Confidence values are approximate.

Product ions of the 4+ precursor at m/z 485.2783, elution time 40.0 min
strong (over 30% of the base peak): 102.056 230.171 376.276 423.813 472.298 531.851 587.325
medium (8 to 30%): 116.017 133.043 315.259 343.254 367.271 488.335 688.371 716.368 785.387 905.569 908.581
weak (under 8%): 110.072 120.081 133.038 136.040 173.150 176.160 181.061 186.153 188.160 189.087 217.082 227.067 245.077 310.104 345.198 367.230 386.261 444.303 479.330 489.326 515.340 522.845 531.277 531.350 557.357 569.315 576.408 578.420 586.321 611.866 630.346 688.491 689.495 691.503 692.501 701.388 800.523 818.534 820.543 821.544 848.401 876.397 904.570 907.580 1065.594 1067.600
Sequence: (+229.16)-LEDEC(+57.02)SELK(+229.16)K(+229.16)
Reliability: 99%
Mods: a TMT 6/10/11-plex tag on the N-terminus, carbamidomethylation on C5, a TMT 6/10/11-plex tag on K9 and a TMT 6/10/11-plex tag on K10 | Molecular formula: C75[13C]12H147N16[15N]3O27S | Calculated mass: 1937.0748 Da | Intensity explained: 76% | Precursor neutral mass: 1937.084 Da | Order taken from the database: none
Ion assignments:
| m/z | ion |
|---|---|
| 102.056 | Imm-E |
| 133.043 | Imm-C(cam) |
| 189.087 | internal SE-CO |
| 217.082 | internal SE |
| 227.067 | internal ED-H2O |
| 230.171 | tag ion |
| 245.077 | internal ED |
| 315.259 | a1 |
| 343.254 | b1 |
| 367.271 | y2^2+ |
| 376.276 | y1 |
| 423.813 | y3^2+ |
| 444.303 | a2 |
| 472.298 | b2 |
| 479.330 | y4-H2O^2+ |
| 488.335 | y4^2+ |
| 522.845 | y5-H2O^2+ |
| 531.851 | y5^2+ |
| 569.315 | b3-H2O |
| 587.325 | b3 |
| 611.866 | y6^2+ |
| 688.371 | a4 |
| 716.368 | b4 |
| 848.401 | a5 |
| 876.397 | b5 |

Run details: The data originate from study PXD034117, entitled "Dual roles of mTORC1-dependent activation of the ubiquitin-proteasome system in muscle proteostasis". Sampled organism(s): Mus musculus. Sample conditions: material: skeletal muscle. Protease for the digest: trypsin. Source instrument: Q Exactive HF.